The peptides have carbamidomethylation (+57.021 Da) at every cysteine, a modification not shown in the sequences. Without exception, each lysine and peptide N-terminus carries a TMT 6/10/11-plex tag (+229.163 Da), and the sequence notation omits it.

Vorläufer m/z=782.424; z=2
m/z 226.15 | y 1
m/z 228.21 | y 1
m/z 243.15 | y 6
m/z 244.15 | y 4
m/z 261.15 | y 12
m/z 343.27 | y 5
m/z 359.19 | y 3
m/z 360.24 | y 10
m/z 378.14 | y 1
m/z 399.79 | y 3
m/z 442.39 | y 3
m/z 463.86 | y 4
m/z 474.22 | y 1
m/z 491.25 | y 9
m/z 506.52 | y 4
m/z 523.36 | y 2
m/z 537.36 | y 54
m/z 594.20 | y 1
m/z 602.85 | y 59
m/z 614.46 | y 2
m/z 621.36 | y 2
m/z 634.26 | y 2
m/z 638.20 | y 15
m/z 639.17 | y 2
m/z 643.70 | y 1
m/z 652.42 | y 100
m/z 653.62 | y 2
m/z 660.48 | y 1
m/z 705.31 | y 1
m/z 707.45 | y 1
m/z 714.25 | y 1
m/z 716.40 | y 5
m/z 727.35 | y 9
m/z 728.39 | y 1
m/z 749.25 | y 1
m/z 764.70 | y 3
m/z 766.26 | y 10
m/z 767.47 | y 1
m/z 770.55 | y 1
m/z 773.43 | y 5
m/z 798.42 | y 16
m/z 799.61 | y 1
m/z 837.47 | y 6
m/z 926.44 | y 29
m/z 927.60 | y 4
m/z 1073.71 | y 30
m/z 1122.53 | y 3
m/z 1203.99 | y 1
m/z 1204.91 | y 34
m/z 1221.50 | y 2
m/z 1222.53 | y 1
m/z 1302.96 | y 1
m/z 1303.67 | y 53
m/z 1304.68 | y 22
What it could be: {"IVGDLAQFMVQN": "99%"}
Mods: only the fixed ones | Calculated mass: 1562.8330 Da | Bond coverage: 9 of 11 | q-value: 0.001 | Protein: Pyruvate carboxylase, mitochondrial (PC, P11498) | Organism: Homo sapiens | Cleavage: one end was not made by the enzyme | Residues the ladder does not order: G3-D4, Q11-N12
Ion assignments: 243.15: y(2)-H2O, 261.15: y(2), 360.24: y(3), 442.39: b(2), 491.25: y(4), 614.46: b(4), 638.20: y(5), 639.17: y(5) isotope, 727.35: b(5), 728.39: b(5) isotope, 766.26: y(6), 773.43: precursor-H2O++, 798.42: b(6), 799.61: b(6) isotope, 837.47: y(7), 926.44: b(7), 927.60: b(7) isotope, 1073.71: b(8), 1122.53: y(10), 1204.91: b(9), 1221.50: y(11), 1222.53: y(11) isotope, 1303.67: b(10), 1304.68: b(10) isotope

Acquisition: Taxonomy: Homo sapiens. Proteolytic enzyme: trypsin. Which fragmentation method? CID. Expect fragment mass errors of up to 0.5 m/z.